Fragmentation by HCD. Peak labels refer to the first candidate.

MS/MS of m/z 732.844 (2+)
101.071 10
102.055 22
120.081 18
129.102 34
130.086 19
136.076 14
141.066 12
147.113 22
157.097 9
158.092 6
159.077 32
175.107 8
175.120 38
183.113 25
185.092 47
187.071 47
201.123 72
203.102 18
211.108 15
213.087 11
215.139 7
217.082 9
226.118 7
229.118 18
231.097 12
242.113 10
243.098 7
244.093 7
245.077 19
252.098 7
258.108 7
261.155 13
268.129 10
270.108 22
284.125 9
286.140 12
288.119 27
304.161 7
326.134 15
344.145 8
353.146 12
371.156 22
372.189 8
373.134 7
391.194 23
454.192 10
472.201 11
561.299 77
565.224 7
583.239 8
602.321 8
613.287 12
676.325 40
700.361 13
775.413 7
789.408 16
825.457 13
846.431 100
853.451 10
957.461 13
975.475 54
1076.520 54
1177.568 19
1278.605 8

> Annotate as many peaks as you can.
{"102.055": "E immonium", "158.092": "y1-NH3", "159.077": "a2", "175.107": "int(TT-CO)", "175.120": "y1", "183.113": "int(LS-H2O)", "185.092": "int(TT-H2O)", "187.071": "b2", "201.123": "int(LS)", "203.102": "int(TT)", "213.087": "int(ET-H2O)", "217.082": "int(SE)", "229.118": "int(LD)", "231.097": "int(ET)", "270.108": "b3-H2O", "286.140": "int(GLD)", "288.119": "b3", "304.161": "y2", "371.156": "b4-H2O", "391.194": "y3", "472.201": "b5-H2O", "561.299": "y5", "676.325": "y6", "789.408": "y7", "846.431": "y8", "957.461": "y9-H2O", "975.475": "y9", "1076.520": "y10", "1177.568": "y11", "1278.605": "y12"}

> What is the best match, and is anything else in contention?
GETTTQ[Deamidated]GLDGLSER
Posterior probability: 0.99